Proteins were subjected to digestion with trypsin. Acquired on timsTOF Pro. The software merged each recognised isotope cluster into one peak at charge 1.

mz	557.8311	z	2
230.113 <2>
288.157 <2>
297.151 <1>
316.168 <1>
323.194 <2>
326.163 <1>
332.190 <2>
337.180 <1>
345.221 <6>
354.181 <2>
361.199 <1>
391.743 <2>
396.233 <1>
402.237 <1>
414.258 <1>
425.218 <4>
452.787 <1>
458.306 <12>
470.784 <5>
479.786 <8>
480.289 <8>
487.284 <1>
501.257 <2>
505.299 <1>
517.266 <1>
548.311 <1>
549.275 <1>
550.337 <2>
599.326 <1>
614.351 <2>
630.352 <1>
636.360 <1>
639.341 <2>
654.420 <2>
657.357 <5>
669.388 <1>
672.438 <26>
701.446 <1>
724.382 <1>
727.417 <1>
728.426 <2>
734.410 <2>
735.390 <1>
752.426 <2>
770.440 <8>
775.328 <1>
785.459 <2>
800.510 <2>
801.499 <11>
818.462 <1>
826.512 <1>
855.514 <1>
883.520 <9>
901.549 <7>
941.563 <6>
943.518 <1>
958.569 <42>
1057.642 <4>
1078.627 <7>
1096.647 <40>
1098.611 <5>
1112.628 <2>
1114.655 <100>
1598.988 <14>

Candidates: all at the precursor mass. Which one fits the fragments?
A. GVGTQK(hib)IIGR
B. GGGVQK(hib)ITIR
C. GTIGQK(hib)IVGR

Selected: A, GVGTQK(hib)IIGR.

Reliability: 0.90
Explained peaks: 345.221 [y3+], 458.306 [y4+], 672.438 [y5+], 800.510 [y6+], 901.549 [y7+], 958.569 [y8+], 479.786 [y8++], 1057.642 [y9+], 657.357 [b6+], 770.440 [b7+], 883.520 [b8+], 470.784 [b9++], 297.151 [b4-H2O+], 425.218 [b5-H2O+], 639.341 [b6-H2O+], 752.426 [b7-H2O+], 1114.655 [p+], 480.289 [y8++ 13C]